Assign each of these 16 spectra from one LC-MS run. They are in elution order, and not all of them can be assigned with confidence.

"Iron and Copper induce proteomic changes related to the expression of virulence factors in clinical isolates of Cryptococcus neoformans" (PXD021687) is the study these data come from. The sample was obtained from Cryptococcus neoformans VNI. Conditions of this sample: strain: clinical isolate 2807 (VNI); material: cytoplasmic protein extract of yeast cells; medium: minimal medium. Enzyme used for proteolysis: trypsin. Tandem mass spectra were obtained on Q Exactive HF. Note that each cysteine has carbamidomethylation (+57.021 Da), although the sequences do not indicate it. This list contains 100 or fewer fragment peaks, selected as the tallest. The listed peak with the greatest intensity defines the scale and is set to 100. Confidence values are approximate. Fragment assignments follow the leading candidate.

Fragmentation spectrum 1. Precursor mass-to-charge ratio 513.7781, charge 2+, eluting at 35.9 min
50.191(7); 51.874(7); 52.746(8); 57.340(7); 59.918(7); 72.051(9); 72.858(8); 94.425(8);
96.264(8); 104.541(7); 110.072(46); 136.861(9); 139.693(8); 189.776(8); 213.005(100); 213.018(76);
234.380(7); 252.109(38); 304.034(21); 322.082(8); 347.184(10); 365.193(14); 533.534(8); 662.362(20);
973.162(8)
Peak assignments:
662.36: y6
252.11: b2
365.19: b3
347.18: b3-H2O
110.07: imm H
Candidates, best first:
- HNIPTAAFR, probability 0.90
Precursor mass error: +1.0 ppm
Taxon: Cryptococcus neoformans
Order taken from the database: H1-N2, P4-R9

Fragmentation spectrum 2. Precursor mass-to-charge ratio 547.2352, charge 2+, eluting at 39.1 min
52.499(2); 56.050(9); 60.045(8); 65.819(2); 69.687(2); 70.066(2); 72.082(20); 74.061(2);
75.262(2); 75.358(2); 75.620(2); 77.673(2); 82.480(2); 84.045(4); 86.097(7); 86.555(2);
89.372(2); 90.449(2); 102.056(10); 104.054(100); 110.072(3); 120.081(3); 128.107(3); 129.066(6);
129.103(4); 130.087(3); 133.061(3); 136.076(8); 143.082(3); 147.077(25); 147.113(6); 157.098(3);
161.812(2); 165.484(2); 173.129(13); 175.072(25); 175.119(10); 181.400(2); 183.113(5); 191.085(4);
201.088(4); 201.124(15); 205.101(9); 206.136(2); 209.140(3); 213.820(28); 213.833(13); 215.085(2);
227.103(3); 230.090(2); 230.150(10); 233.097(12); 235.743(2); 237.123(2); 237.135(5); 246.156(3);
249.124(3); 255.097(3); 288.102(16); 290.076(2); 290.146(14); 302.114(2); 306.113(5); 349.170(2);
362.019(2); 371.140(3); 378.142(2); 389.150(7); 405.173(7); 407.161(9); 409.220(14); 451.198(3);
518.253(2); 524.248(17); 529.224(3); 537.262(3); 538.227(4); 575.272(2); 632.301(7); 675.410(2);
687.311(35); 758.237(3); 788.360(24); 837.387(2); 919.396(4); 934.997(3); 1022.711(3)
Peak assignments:
175.12: y1
246.16: y2
409.22: y3
524.25: y4
687.31: y5
788.36: y6
919.40: y7
175.07: b2
306.11: b3
407.16: b4
451.20: y7-H2O^2
288.10: b3-H2O
389.15: b4-H2O
60.05: a1
147.08: a2
538.23: precursor-H2O^2
205.10: int(MT-CO)
215.09: int(MT-H2O)
233.10: int(MT)
74.06: imm T
104.05: imm M
136.08: imm Y
Candidates, best first:
- SSMTYDYAR, probability 0.99
Precursor mass error: +1.1 ppm
Taxon: Cryptococcus neoformans
Order taken from the database: none

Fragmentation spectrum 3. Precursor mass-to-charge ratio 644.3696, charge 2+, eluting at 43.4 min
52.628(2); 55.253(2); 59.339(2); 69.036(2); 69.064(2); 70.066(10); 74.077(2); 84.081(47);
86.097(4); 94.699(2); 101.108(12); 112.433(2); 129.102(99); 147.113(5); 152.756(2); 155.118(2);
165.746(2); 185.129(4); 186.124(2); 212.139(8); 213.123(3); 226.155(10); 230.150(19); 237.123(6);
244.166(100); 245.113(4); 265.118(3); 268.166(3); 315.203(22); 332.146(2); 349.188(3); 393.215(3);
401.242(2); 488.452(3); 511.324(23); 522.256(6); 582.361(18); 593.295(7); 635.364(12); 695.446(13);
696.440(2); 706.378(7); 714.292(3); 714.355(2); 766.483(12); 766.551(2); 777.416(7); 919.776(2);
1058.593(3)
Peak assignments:
147.11: y1
244.17: y2
315.20: y3
511.32: y5
582.36: y6
695.45: y7
766.48: y8
1058.59: y10
230.15: b2
393.22: b3
522.26: b4
593.30: b5
706.38: b6
777.42: b7
129.10: y1-H2O
226.16: y2-H2O
212.14: b2-H2O
213.12: b2-NH3
101.11: a1
635.36: precursor-H2O^2
185.13: int(AL)
237.12: int(TY-CO)
265.12: int(TY)
268.17: int(APV)
70.07: imm P
84.08: imm K-NH3
86.10: imm L/I
Candidates, best first:
- KTYEALAPVAPK, probability 0.99
Precursor mass error: +0.9 ppm
Taxon: Cryptococcus neoformans
Order taken from the database: K1-T2, P8-V9

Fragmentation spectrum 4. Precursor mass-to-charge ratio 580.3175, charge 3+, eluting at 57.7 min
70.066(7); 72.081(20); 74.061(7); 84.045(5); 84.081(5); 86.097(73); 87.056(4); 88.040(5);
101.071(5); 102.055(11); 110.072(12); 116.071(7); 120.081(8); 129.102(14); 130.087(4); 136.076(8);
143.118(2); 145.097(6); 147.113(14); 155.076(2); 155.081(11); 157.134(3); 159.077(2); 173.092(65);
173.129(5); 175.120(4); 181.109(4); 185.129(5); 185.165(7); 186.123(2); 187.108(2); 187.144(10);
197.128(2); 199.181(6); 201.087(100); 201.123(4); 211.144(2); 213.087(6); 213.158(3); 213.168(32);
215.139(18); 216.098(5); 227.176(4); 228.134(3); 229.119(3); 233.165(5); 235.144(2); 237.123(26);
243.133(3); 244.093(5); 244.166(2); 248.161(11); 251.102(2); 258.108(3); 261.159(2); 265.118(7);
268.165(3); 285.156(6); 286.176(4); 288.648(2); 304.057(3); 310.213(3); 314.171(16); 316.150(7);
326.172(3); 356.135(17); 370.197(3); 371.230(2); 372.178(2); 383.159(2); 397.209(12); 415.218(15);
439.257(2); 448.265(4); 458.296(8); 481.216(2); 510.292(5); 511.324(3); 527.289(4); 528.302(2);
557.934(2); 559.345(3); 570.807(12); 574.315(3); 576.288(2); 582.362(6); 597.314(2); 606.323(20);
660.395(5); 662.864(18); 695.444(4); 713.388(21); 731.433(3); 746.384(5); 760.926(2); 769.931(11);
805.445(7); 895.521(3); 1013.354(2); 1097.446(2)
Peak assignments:
147.11: y1
74.06: y1^2
248.16: y2
458.30: y4
559.35: y5
660.40: y6
731.43: y7
527.29: y10^2
570.81: y11^2
606.32: y12^2
662.86: y13^2
713.39: y14^2
769.93: y15^2
201.09: b2
314.17: b3
415.22: b4
528.30: b5
129.10: y1-H2O
130.09: y1-NH3
116.07: y2-NH3^2
597.31: y12-H2O^2
760.93: y15-H2O^2
397.21: b4-H2O
510.29: b5-H2O
173.09: a2
286.18: a3
574.32: precursor-H2O^3
157.13: int(LA-CO)
159.08: int(AS)
185.13: int(LA)
187.14: int(LT-CO)
197.13: int(LT-H2O)
211.14: int(PL)
215.14: int(LT)
243.13: int(EL)
70.07: imm P
84.05: imm E-H2O
84.08: imm K-NH3
86.10: imm L/I
87.06: imm N
102.06: imm E
110.07: imm H
Candidates, best first:
- AELTLASANHATTPLTK, probability 0.99
Precursor mass error: +2.6 ppm
Taxon: Cryptococcus neoformans
Order taken from the database: A1-E2, A8-H10, P14-L15
Probably co-isolated: TYEALAPVAPK [z=2] - y2 244.17, b2 265.12, y5 511.32, y6 582.36, y7 695.44, y9 895.52

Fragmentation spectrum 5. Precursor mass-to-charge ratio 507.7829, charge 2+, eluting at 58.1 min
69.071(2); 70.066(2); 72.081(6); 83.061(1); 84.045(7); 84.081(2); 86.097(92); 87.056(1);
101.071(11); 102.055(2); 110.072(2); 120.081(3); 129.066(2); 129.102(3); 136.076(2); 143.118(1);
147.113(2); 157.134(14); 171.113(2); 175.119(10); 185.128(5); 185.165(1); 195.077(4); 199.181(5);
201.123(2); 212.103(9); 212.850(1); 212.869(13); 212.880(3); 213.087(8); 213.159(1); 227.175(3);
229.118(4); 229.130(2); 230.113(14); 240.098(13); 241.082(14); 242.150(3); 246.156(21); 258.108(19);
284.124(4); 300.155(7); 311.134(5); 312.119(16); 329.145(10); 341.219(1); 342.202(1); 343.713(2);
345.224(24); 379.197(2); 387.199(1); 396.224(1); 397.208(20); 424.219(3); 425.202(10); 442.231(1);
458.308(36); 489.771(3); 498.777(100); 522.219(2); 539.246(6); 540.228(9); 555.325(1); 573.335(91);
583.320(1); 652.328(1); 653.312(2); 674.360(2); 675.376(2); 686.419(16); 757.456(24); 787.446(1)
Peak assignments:
175.12: y1
246.16: y2
345.22: y3
458.31: y4
573.34: y5
686.42: y6
343.71: y6^2
757.46: y7
258.11: b2
329.15: b3
442.23: b4
229.13: y2-NH3
555.33: y5-H2O
240.10: b2-H2O
241.08: b2-NH3
311.13: b3-H2O
312.12: b3-NH3
424.22: b4-H2O
425.20: b4-NH3
539.25: b5-H2O
540.23: b5-NH3
652.33: b6-H2O
653.31: b6-NH3
101.07: a1
230.11: a2
498.78: precursor-H2O^2
143.12: int(VA-CO)
157.13: int(AI-CO)
171.11: int(VA)
185.13: int(AI)
185.17: int(LV-CO)
201.12: int(ID-CO)
213.16: int(LV)
229.12: int(ID)
300.16: int(AID)
342.20: int(IDL)
72.08: imm V
84.05: imm E-H2O
86.10: imm L/I
102.06: imm E
Candidates, best first:
- QEAIDLVAR, probability 0.99
Precursor mass error: +0.7 ppm
Taxon: Cryptococcus neoformans
Order taken from the database: Q1-E2

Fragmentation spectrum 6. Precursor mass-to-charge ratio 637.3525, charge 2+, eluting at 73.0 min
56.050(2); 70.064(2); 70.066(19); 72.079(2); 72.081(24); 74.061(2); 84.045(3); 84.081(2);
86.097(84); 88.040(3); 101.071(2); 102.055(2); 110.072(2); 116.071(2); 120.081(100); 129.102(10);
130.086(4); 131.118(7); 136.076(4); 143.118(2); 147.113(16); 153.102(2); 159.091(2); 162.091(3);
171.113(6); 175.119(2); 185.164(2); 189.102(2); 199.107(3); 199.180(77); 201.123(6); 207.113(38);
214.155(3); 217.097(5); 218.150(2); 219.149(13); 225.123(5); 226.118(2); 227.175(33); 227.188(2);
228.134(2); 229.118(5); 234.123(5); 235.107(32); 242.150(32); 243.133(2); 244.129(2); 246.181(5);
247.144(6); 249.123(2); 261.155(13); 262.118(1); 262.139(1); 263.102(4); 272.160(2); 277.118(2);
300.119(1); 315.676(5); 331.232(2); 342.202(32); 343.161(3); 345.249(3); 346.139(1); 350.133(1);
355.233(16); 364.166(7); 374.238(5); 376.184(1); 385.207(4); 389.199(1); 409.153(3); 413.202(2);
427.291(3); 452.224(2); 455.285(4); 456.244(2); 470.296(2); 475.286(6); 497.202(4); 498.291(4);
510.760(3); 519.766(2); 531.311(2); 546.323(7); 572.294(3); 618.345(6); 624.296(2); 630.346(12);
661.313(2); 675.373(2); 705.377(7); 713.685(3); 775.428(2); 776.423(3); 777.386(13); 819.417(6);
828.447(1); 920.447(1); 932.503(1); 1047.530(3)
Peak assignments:
147.11: y1
246.18: y2
345.25: y3
531.31: y5
618.35: y6
705.38: y7
819.42: y8
932.50: y9
1047.53: y10
227.18: b2
342.20: b3
455.29: b4
129.10: y1-H2O
130.09: y1-NH3
572.29: y11-NH3^2
199.18: a2
427.29: a4
343.16: int(DLN)
385.21: int(ADVV)
456.24: int(IDLN)
72.08: imm V
84.08: imm K-NH3
86.10: imm L/I
88.04: imm D
Candidates, best first:
- LIDLNSSADVVK, probability 0.99
Precursor mass error: -1.6 ppm
Taxon: Cryptococcus neoformans
Order taken from the database: A8-D9

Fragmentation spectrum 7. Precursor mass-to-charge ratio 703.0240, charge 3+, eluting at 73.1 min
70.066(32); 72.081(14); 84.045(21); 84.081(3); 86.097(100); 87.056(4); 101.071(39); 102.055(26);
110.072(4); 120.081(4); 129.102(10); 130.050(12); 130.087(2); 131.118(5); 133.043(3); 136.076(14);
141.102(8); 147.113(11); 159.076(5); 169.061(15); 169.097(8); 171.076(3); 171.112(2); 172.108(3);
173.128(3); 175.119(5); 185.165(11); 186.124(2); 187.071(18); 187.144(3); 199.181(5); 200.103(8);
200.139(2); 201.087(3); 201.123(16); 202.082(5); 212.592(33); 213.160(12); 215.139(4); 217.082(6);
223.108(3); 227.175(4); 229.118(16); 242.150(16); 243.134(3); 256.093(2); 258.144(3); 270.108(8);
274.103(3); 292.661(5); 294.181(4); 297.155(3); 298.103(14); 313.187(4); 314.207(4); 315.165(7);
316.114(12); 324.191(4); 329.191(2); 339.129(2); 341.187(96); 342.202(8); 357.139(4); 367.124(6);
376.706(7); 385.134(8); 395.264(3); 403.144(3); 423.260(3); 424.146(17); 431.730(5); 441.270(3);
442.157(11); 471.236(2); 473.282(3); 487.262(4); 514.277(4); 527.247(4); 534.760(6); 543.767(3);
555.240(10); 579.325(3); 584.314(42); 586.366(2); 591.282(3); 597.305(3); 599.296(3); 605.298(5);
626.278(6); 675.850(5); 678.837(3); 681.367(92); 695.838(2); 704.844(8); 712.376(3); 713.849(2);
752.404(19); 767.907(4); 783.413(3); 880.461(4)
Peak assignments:
175.12: y1
329.19: y3
487.26: y5
584.31: y6
292.66: y6^2
681.37: y7
341.19: y7^2
752.40: y8
376.71: y8^2
880.46: y9
675.85: y13^2
767.91: y15^2
187.07: b2
316.11: b3
403.14: b4
713.85: b14^2
431.73: y9-H2O^2
169.06: b2-H2O
298.10: b3-H2O
385.13: b4-H2O
442.16: b5-H2O
555.24: b6-H2O
626.28: b7-H2O
605.30: b12-H2O^2
704.84: b14-H2O^2
102.06: a1
159.08: a2
141.10: int(AP-CO)
169.10: int(AP)
171.11: int(GL)
172.11: int(QA-CO)
200.10: int(QA)
217.08: int(ES)
242.15: int(LQ)
256.09: int(GES-H2O)
258.14: int(SGL)
274.10: int(GES)
297.16: int(QAP)
313.19: int(LQA)
471.24: int(IHGY)
70.07: imm P
84.05: imm E-H2O
86.10: imm L/I
101.07: imm Q
110.07: imm H
136.08: imm Y
Candidates, best first:
- EGESGLAIHGYLQAPPGTGPR, probability 0.99
Precursor mass error: +0.4 ppm
Taxon: Cryptococcus neoformans
Order taken from the database: E1-G2, G5-L6, A7-I8, H9-L12, G17-T18, G19-P20

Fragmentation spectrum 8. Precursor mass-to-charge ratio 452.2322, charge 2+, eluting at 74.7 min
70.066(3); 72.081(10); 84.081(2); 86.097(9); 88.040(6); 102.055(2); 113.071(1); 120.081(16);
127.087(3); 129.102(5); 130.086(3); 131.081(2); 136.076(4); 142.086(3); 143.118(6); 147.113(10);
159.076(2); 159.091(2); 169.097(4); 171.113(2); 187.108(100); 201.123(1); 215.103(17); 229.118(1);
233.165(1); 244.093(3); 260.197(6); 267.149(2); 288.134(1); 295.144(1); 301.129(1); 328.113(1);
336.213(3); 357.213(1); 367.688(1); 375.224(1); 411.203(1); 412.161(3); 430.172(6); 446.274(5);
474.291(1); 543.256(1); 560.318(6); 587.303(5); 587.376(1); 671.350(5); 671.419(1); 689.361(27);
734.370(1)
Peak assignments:
147.11: y1
260.20: y2
446.27: y3
560.32: y4
689.36: y5
215.10: b2
129.10: y1-H2O
130.09: y1-NH3
671.35: y5-H2O
88.04: a1
187.11: a2
201.12: int(VE-CO)
229.12: int(VE)
244.09: int(EN)
301.13: int(NW)
412.16: int(ENW-H2O)
430.17: int(ENW)
543.26: int(ENWL)
72.08: imm V
84.08: imm K-NH3
86.10: imm L/I
102.06: imm E
159.09: imm W
Candidates, best first:
- DVENWLK, probability 0.99
Precursor mass error: +0.1 ppm
Taxon: Cryptococcus neoformans
Order taken from the database: D1-V2

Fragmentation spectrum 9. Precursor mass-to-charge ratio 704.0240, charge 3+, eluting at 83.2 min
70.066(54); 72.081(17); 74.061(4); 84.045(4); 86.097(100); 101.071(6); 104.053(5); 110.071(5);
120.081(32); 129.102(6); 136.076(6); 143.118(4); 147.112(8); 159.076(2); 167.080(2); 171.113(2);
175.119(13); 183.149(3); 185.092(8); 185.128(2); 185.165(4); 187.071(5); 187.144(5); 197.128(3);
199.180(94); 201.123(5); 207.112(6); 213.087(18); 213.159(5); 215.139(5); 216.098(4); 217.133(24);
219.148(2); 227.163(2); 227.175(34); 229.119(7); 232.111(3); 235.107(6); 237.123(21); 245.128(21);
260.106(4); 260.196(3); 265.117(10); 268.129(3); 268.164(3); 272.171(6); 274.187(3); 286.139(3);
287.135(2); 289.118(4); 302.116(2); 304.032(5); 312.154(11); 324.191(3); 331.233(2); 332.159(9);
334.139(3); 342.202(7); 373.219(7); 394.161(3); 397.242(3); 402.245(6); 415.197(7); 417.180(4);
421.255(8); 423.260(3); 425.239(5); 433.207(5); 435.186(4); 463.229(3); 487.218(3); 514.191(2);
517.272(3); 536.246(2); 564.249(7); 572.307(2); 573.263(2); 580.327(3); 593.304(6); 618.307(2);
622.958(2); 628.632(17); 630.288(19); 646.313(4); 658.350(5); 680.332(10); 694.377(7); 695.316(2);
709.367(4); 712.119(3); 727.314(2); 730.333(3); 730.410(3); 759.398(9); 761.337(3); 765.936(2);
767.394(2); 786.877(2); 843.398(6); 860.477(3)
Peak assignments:
175.12: y1
274.19: y2
402.25: y3
517.27: y4
646.31: y5
761.34: y6
730.33: y12^2
786.88: y13^2
628.63: y16^3
227.18: b2
199.18: a2
185.09: int(PD-CO)
185.17: int(VI-CO)
213.09: int(PD)
213.16: int(VI)
216.10: int(SQ)
287.14: int(SQA)
312.15: int(PDV)
425.24: int(IPDV)
572.31: int(PDVIF)
709.37: int(PDVIFH)
70.07: imm P
72.08: imm V
84.05: imm E-H2O
86.10: imm L/I
101.07: imm Q
110.07: imm H
120.08: imm F
Candidates, best first:
- LIPDVIFHSQAQDEDQVR, probability 0.98
Precursor mass error: +0.5 ppm
Taxon: Cryptococcus neoformans
Order taken from the database: P3-V5, F7-Q12
Probably co-isolated: FPSTMYSGDFVR [z=2] - b2 245.13, b3 332.16, y3 421.26, b4 433.21, b5 564.25, y5 593.30, y6 680.33, b6 727.31, y7 843.40

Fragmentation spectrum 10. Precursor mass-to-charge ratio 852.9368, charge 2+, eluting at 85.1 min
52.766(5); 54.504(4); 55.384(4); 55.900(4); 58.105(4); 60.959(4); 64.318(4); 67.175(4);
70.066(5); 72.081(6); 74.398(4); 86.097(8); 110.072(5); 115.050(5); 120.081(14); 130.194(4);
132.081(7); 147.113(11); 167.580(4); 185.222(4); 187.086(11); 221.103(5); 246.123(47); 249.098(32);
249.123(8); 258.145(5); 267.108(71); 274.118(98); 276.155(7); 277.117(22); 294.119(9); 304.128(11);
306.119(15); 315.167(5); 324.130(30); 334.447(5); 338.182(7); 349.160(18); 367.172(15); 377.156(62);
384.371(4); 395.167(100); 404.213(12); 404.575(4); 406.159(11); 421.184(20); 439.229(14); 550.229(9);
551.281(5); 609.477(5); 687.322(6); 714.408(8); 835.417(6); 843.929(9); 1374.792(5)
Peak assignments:
338.18: y2
439.23: y3
267.11: b2
324.13: b3
395.17: b4
249.10: b2-H2O
306.12: b3-H2O
377.16: b4-H2O
687.32: b7-H2O
367.17: a4
843.93: precursor-H2O^2
249.12: int(TF)
70.07: imm P
72.08: imm V
86.10: imm L/I
110.07: imm H
120.08: imm F
Candidates, best first:
- EHGAPNVSTFLITYR, probability 0.90
Precursor mass error: -2.4 ppm
Taxon: Cryptococcus neoformans
Order taken from the database: E1-H2, P5-I12, Y14-R15
Probably co-isolated: SWFEESDSDAFQEK [z=2] - y1 147.11, b2 274.12, y2 276.16, y3 404.21, b3 421.18, b4 550.23, y4 551.28

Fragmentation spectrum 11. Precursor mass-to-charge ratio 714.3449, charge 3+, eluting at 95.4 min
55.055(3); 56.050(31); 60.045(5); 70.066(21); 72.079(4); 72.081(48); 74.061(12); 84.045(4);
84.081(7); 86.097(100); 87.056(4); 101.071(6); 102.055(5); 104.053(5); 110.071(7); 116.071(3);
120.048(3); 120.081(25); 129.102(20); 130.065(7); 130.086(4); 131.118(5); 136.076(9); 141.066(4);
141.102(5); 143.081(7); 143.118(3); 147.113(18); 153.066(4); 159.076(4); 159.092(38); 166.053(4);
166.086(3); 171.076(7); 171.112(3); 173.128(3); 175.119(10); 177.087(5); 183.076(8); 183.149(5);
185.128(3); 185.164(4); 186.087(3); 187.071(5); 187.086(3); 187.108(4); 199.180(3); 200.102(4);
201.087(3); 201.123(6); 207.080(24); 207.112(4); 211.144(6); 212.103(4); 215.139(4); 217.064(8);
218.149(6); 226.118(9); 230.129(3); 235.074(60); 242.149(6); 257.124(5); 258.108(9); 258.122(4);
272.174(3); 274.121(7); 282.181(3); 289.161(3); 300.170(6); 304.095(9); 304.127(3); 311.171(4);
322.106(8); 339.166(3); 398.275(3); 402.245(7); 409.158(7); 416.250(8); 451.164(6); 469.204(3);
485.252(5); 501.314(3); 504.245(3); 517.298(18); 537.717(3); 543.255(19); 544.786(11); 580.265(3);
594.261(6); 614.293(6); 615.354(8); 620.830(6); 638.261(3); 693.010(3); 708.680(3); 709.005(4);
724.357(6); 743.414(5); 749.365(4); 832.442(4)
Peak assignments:
147.11: y1
74.06: y1^2
218.15: y2
416.25: y4
517.30: y5
832.44: y8
485.25: y9^2
620.83: y12^2
235.07: b2
322.11: b3
129.10: y1-H2O
130.09: y1-NH3
201.12: y2-NH3
171.08: b2-CH4SO
217.06: b2-H2O
258.11: b3-CH4SO
304.10: b3-H2O
451.16: b4-H2O
120.05: a1
207.08: a2
693.01: precursor-CH4SO^3
185.13: int(IA)
60.05: imm S
70.07: imm P
72.08: imm V
84.08: imm K-NH3
86.10: imm L/I
104.05: imm M
110.07: imm H
120.08: imm F
Candidates, best first:
- M(ox)SSFGDFIALSHTVDTPTAK, probability 0.90
Precursor mass error: -0.8 ppm
Taxon: Cryptococcus neoformans
Order taken from the database: M1-S2, F4-I8, A9-S11, T13-D15, P17-T18

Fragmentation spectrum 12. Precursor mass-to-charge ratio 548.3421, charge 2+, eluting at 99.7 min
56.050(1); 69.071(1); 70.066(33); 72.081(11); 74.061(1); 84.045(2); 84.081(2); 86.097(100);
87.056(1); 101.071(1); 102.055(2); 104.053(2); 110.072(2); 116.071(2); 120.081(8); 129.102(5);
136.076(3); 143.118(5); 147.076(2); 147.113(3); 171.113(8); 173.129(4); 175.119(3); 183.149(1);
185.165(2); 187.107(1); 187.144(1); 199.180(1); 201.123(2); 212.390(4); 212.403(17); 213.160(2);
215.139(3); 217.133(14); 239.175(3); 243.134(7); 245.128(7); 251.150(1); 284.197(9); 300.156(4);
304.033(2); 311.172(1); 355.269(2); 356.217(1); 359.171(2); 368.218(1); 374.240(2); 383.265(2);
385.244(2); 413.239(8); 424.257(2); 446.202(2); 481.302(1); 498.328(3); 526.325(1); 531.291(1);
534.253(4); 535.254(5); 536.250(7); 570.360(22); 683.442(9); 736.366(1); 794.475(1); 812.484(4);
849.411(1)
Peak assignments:
147.11: y1
374.24: y3
570.36: y5
683.44: y6
812.48: y7
171.11: b2
284.20: b3
413.24: b4
526.33: b5
129.10: y1-H2O
794.48: y7-H2O
143.12: a2
385.24: a4
498.33: a5
215.14: int(IE-CO)
243.13: int(IE)
300.16: int(GIE)
311.17: int(PVN)
356.22: int(IEL)
424.26: int(LPVN)
70.07: imm P
72.08: imm V
84.05: imm E-H2O
84.08: imm K-NH3
86.10: imm L/I
87.06: imm N
102.06: imm E
Candidates, best first:
- LGIELPVNLK, probability 0.99
Precursor mass error: -0.3 ppm
Taxon: Cryptococcus neoformans
Order taken from the database: L1-G2, P6-V7, N8-L9

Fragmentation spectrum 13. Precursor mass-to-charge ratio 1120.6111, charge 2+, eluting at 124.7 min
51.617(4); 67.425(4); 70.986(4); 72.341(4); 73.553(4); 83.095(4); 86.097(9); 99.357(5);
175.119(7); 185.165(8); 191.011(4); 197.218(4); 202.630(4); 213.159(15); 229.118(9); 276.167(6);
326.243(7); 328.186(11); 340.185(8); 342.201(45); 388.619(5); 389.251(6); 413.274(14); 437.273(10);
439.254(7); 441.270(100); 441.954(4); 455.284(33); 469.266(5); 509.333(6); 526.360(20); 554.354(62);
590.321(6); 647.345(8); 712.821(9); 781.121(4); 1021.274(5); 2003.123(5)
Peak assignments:
175.12: y1
276.17: y2
389.25: y3
590.32: y5
647.35: y6
213.16: b2
342.20: b3
441.27: b4
554.35: b5
185.17: a2
413.27: a4
526.36: a5
229.12: int(VE)
328.19: int(VEV)
340.19: int(LPE)
439.25: int(EVLP)
86.10: imm L/I
Candidates, best first:
- LVEVLPELVGGSADLTGSNLTR, probability 0.90
Precursor mass error: +0.7 ppm
Taxon: Cryptococcus neoformans
Order taken from the database: L1-V2, P6-T16, S18-N19

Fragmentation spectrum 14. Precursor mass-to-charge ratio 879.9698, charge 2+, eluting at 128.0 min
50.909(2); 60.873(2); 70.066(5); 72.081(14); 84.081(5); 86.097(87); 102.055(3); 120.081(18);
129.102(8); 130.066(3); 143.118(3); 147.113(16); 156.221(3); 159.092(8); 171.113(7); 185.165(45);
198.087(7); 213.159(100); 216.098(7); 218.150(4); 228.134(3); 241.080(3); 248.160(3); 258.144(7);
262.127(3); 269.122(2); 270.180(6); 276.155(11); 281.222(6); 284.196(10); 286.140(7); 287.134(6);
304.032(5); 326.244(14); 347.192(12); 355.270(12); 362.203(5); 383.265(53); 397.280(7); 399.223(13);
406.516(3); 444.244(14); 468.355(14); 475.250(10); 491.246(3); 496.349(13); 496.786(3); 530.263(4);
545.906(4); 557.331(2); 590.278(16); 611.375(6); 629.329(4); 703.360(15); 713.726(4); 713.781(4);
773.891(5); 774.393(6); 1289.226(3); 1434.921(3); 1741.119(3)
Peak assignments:
147.11: y1
276.16: y2
347.19: y3
475.25: y4
590.28: y5
703.36: y6
773.89: y14^2
213.16: b2
326.24: b3
383.27: b4
496.35: b5
611.38: b6
129.10: y1-H2O
258.14: y2-H2O
185.17: a2
355.27: a4
468.36: a5
143.12: int(IG-CO)
171.11: int(IG)
228.13: int(NI)
270.18: int(VIG)
284.20: int(IGI)
286.14: int(GID)
399.22: int(IGID)
72.08: imm V
84.08: imm K-NH3
86.10: imm L/I
102.06: imm E
774.39: y14^2 isotope
Candidates, best first:
- LVIGIDMSNILDQAEK, probability 0.99
Precursor mass error: +1.0 ppm
Taxon: Cryptococcus neoformans
Order taken from the database: L1-V2, M7-I10

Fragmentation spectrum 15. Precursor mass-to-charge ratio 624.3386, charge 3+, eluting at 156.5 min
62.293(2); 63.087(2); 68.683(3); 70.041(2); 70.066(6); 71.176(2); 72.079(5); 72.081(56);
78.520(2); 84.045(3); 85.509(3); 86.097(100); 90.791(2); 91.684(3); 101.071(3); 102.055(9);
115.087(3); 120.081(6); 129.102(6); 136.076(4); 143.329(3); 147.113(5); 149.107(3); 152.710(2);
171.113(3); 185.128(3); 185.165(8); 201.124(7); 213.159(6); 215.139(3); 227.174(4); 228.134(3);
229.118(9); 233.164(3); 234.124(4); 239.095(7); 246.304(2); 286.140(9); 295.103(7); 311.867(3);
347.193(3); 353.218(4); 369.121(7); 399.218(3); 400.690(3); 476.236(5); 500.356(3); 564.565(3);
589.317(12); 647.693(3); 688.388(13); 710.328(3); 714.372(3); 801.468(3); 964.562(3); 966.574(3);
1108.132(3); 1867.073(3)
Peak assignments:
147.11: y1
347.19: y3
476.24: y4
589.32: y5
688.39: y6
801.47: y7
229.12: b2
129.10: y1-H2O
201.12: a2
171.11: int(LG)
185.17: int(IV-CO)
213.16: int(IV)
72.08: imm V
84.05: imm E-H2O
86.10: imm L/I
102.06: imm E
Candidates, best first:
- VENELGSIVEIVIEEAK, probability 0.90
Precursor mass error: +0.2 ppm
Taxon: Cryptococcus neoformans
Order taken from the database: V1-E2, N3-E10, E15-A16

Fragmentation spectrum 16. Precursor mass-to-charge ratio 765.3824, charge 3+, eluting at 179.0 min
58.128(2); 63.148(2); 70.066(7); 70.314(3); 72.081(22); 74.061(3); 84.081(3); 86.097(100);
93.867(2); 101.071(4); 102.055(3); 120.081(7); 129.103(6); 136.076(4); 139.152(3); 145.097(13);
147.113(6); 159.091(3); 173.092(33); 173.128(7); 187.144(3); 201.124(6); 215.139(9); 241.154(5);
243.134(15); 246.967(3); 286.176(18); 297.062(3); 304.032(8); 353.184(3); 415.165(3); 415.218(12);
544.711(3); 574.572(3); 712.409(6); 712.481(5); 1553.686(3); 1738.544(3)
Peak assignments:
147.11: y1
74.06: y1^2
173.09: b2
286.18: b3
415.22: b4
129.10: y1-H2O
145.10: a2
173.13: int(SI-CO)
201.12: int(SI)
215.14: int(IE-CO)
243.13: int(IE)
72.08: imm V
84.08: imm K-NH3
86.10: imm L/I
101.07: imm Q
102.06: imm E
136.08: imm Y
Candidates, best first:
- TAIEMGASIQGIVAYTSTHTDK, probability 0.60
- another sequence or form, probability 0.40